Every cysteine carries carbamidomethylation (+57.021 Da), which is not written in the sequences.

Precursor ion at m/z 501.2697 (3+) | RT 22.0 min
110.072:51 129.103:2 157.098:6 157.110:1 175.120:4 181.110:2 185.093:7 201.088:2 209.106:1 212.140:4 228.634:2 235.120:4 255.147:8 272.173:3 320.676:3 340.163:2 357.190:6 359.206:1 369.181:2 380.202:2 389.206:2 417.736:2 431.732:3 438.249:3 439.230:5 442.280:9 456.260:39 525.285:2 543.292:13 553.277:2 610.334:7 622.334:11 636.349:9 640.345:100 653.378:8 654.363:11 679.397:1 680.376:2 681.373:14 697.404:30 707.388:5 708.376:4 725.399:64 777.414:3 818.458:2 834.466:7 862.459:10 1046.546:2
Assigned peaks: y(1) = 175.120 | y(2) = 272.173 | y(3) = 359.206 | y(5) = 543.292 | y(6) = 640.345 | y(6) 2+ = 320.676 | y(7) 2+ = 389.206 | b(3) = 357.190 | b(4) = 456.260 | b(4) 2+ = 228.634 | b(6) = 654.363 | b(7) = 725.399 | b(8) = 862.459 | b(8) 2+ = 431.732 | b(10) = 1046.546 | y(1)-H2O = 157.110 | y(2)-NH3 = 255.147 | y(5)-H2O = 525.285 | y(6)-H2O = 622.334 | y(7)-H2O 2+ = 380.202 | b(3)-NH3 = 340.163 | b(4)-H2O = 438.249 | b(4)-NH3 = 439.230 | b(6)-H2O = 636.349 | b(7)-H2O = 707.388 | b(7)-NH3 = 708.376 | a(7) = 697.404 | a(8) = 834.466 | int PS-CO = 157.098 | int AH-CO = 181.110 | int PS = 185.093 | int AE = 201.088 | int AH = 209.106 | int HP = 235.120 | int PSPS = 369.181 | imm(H) = 110.072
Top candidate: RAEVPTAHPSPSPR (0.99)
Elemental formula: C64H104N22O20
Share of listed intensity explained: 89%
Backbone bonds with an ion: 10 of 13
Protein: Programmed cell death protein 1 (PDCD1, Q15116)
Residues: 148-161
Protein's organism: Homo sapiens
Precursor neutral mass: 1500.787 Da
Order not shown by the fragments: R1-E3, P5-T6

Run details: Origin (species): Homo sapiens. The digest was prepared with trypsin. Which fragmentation method? HCD.